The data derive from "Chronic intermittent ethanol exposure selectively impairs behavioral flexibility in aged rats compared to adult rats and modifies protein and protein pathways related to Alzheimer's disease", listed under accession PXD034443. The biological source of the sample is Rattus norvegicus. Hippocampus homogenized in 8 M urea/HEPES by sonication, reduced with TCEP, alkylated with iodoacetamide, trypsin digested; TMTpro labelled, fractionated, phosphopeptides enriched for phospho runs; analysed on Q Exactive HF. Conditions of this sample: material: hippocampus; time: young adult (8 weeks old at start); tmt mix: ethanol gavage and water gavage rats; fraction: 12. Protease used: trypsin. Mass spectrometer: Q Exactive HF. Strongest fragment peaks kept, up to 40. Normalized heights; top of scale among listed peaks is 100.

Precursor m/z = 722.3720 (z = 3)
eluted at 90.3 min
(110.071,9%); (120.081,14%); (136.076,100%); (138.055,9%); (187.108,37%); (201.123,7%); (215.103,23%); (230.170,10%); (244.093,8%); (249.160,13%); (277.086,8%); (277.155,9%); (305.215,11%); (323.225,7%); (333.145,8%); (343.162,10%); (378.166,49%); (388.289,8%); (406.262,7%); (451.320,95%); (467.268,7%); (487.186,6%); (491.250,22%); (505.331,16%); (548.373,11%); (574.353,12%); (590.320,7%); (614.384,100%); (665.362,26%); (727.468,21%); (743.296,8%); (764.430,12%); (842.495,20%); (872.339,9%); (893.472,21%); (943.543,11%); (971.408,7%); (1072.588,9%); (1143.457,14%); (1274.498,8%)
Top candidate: DVYIVQDLM[Oxidation]ETDLYK[TMTpro] - 99%
PTMs: oxidation on M9 and a TMTpro tag on K15
Monoisotopic mass: 2164.0934 Da
Precursor error: +0.3 ppm
Share of listed intensity explained: 70%
Bonds covered: 10 of 14
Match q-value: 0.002
Fragment assignments:
(110.071,9%) (?); (120.081,14%) (?); (136.076,100%) (imm Y); (138.055,9%) (?); (187.108,37%) (a2); (201.123,7%) (?); (215.103,23%) (b2); (230.170,10%) (?); (244.093,8%) (internal QD); (249.160,13%) (internal YI-CO); (277.086,8%) (internal M[Oxidation]E); (277.155,9%) (internal YI); (305.215,11%) (cleaved tag); (323.225,7%) (?); (333.145,8%) (?); (343.162,10%) (internal VQD); (378.166,49%) (b3); (388.289,8%) (?); (406.262,7%) (?); (451.320,95%) (y1); (467.268,7%) (?); (487.186,6%) (?); (491.250,22%) (b4); (505.331,16%) (?); (548.373,11%) (?); (574.353,12%) (?); (590.320,7%) (b5); (614.384,100%) (y2); (665.362,26%) (?); (727.468,21%) (y3); (743.296,8%) (?); (764.430,12%) (?); (842.495,20%) (y4); (872.339,9%) (?); (893.472,21%) (?); (943.543,11%) (y5); (971.408,7%) (?); (1072.588,9%) (y6); (1143.457,14%) (?); (1274.498,8%) (?)